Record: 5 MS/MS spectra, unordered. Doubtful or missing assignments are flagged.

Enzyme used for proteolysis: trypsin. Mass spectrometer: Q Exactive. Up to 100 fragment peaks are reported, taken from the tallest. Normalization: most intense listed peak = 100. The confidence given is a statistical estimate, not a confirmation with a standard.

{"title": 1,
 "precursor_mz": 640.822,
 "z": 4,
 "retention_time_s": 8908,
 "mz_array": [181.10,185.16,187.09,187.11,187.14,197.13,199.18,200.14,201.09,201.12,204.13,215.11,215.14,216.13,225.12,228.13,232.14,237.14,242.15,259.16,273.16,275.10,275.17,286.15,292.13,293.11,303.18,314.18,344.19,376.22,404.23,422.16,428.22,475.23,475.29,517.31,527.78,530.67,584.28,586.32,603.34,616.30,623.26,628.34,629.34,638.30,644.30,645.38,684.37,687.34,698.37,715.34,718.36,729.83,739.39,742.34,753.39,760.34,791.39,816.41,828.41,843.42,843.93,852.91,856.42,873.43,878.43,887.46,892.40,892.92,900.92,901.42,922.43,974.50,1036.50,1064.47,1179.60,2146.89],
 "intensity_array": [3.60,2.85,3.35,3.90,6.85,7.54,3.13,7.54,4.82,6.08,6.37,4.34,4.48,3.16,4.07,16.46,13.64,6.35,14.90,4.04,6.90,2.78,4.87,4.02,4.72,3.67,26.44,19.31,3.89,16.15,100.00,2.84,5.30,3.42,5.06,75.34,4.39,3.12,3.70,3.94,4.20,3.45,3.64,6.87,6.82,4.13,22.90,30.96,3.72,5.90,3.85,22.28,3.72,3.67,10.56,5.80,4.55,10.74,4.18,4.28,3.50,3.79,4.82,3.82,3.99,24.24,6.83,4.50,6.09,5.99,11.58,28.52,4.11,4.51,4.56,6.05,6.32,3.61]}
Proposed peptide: SRAEAEAWYQTKYEELQVTAGK with an M+2 precursor
ID confidence: 90%
Fragment annotation:
  204.13 y2
  275.17 y3
  376.22 y4
  475.29 y5
  603.34 y6
  974.50 y9
  644.30 b6
  715.34 b7
  901.42 b8
  1064.47 b9
  187.11 y2-17
  586.32 y6-17
  739.39 y13-17^2+
  616.30 a6
  687.34 a7

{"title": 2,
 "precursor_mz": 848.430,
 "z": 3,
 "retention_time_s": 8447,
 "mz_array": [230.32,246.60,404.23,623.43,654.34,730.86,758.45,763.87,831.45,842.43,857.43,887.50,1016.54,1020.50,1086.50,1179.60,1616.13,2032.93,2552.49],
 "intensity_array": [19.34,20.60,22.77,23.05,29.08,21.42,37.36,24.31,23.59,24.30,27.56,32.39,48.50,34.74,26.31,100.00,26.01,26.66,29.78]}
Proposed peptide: SKDEAEALYQTKYQ[Deamidated]ELQITAGR
ID confidence: 90%
Fragment annotation:
  404.23 y4
  758.45 y7
  887.50 y8
  1016.54 y9
  1179.60 y10

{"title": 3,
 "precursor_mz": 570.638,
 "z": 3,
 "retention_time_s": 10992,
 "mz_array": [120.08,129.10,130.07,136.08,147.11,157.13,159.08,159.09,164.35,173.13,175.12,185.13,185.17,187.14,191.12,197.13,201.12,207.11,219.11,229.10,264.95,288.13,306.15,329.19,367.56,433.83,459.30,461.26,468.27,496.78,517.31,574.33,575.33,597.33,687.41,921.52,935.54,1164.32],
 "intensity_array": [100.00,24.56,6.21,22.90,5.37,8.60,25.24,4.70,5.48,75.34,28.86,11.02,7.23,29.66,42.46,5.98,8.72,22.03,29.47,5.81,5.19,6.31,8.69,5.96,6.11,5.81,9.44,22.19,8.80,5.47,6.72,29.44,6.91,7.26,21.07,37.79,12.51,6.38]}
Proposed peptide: TLNNQFASFIDK[Carbamidomethyl]VR
ID confidence: 40%
Fragment annotation:
  175.12 y1
  459.30 y3
  574.33 y4
  687.41 y5
  921.52 y7
  461.26 y7^2+
  496.78 y8^2+
  197.13 b2-18
  187.14 a2
  159.08 int AS
  191.12 int FA-28
  219.11 int FA
  288.13 int FAS-18
  306.15 int FAS
  120.08 F immonium

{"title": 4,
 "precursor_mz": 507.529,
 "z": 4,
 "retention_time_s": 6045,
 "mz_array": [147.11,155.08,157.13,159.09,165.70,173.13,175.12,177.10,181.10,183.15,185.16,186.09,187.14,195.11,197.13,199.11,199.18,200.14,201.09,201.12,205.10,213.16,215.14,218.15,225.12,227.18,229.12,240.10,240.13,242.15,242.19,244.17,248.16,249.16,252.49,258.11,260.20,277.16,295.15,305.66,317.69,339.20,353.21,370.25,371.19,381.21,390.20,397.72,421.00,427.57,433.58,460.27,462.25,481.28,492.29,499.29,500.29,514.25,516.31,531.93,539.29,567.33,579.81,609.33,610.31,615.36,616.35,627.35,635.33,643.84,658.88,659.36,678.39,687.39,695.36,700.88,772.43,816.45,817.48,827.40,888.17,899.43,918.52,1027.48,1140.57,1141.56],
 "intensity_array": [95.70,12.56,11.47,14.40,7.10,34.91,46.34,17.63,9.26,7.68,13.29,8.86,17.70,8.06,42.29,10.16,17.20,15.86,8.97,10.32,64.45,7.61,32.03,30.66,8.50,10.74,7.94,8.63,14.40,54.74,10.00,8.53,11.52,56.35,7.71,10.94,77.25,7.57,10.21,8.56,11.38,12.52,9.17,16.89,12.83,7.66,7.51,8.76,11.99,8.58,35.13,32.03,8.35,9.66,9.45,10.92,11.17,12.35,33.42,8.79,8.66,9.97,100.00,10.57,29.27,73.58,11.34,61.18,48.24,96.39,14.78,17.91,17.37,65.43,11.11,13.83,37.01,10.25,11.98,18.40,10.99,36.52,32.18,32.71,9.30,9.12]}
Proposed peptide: KQLEQLQGERGALDAELK with an M+1 precursor
ID confidence: 99%
Fragment annotation:
  147.11 y1
  260.20 y2
  460.27 y4
  816.45 y8
  579.81 y11^2+
  643.84 y12^2+
  370.25 b3
  499.29 b4
  627.35 b5
  242.19 y2-18
  635.33 y12-17^2+
  240.13 b2-17
  481.28 b4-18
  609.33 b5-18
  610.31 b5-17
  305.66 b5-17^2+
  242.15 int GAL
  371.19 int QLE

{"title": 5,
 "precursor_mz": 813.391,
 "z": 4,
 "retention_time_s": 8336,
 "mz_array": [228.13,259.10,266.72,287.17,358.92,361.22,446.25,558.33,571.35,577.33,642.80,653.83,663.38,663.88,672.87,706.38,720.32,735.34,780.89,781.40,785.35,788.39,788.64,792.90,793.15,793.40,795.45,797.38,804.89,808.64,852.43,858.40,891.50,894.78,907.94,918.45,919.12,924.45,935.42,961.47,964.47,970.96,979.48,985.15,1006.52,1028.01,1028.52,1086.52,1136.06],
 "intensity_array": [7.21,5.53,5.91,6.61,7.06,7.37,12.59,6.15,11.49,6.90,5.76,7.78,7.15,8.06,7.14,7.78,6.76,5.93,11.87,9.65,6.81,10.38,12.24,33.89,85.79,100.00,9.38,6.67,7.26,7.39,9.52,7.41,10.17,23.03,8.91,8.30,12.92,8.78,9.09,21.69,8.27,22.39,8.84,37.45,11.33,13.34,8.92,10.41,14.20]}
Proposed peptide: KTQTVC[Carbamidomethyl]NFTDGALVQHQ[Deamidated]EWDGKESTITR
ID confidence: 40%
Not ruled out: KTQTVC[Carbamidomethyl]NFTDGALVQ[Deamidated]HQEWDGKESTITR - 40%
These differ only in where the modification sits.
Fragment annotation, assuming the first:
  577.33 y5
  706.38 y6
  891.50 y8
  446.25 y8^2+
  1006.52 y9
  858.40 y14^2+
  907.94 y15^2+
  964.47 y16^2+
  1028.52 y18^2+
  558.33 b5
  979.48 b8
  961.47 b8-18